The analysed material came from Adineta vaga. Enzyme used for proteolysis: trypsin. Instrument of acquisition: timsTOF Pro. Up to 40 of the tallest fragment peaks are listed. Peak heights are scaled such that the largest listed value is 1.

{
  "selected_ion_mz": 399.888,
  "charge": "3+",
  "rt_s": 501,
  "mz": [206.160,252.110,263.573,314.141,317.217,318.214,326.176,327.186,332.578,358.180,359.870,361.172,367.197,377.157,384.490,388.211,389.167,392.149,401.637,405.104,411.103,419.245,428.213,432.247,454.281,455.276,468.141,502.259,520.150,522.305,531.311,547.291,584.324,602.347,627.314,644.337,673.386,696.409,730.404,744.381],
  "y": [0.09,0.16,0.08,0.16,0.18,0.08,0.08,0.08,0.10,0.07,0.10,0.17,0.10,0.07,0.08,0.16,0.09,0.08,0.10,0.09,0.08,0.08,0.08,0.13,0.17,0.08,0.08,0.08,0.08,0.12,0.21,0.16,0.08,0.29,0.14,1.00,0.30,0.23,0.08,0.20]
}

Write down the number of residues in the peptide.
11 residues long.

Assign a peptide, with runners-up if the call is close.
* GGHHLIEHGIK (prob. 98%)

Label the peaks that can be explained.
696.409 y6
744.381 b7
317.217 y3
361.172 a4
454.281 y4
252.110 b3
389.167 b4
502.259 b5

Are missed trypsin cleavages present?
Count: 0.

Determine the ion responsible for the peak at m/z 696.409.
m/z 696.409 is identified as y6, representing the last 6 residues (IEHGIK), charge 1+.

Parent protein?
Hemerythrin-like domain-containing protein (EDS130_LOCUS12798, A0A814DPM8, Adineta ricciae), residues 94 to 104 (other genes whose proteins hold it: 13).

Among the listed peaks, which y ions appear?
y3, y4 and y6.